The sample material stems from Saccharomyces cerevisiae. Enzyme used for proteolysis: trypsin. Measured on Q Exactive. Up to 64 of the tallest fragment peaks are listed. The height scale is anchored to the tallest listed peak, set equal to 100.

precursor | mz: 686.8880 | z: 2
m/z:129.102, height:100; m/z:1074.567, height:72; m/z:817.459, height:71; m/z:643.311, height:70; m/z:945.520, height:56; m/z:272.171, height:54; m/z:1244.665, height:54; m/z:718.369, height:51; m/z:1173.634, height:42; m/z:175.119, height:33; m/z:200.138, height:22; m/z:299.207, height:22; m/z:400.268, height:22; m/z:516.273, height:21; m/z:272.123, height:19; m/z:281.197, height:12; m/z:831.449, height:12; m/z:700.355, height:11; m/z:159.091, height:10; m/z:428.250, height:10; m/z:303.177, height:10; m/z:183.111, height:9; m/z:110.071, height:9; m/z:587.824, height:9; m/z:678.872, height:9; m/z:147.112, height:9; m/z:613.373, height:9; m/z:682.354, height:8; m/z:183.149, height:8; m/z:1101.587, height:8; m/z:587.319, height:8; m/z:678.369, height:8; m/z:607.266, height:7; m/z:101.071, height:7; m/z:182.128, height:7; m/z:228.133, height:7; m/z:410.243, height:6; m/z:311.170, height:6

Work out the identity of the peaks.
175.119: y1; 272.171: y2; 400.268: y3; 613.373: y5; 817.459: y7; 945.520: y8; 1074.567: y9; 1173.634: y10; 587.319: y10(2+); 1244.665: y11; 200.138: b2; 299.207: b3; 428.250: b4; 1101.587: b10; 182.128: b2-H2O; 183.111: b2-NH3; 281.197: b3-H2O; 410.243: b4-H2O; 678.369: precursor-NH3(2+); 101.071: imm(Q); 587.824: y10(2+) 13C; 678.872: precursor-NH3(2+) 13C

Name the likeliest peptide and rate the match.
KAVEQGFNVKPR
Estimated confidence: 99%

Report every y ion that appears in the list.
y1, y2, y3, y5, y7, y8, y9, y10 and y11.

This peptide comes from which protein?
V-type proton ATPase subunit B (VMA2, P16140), residues 14 to 25.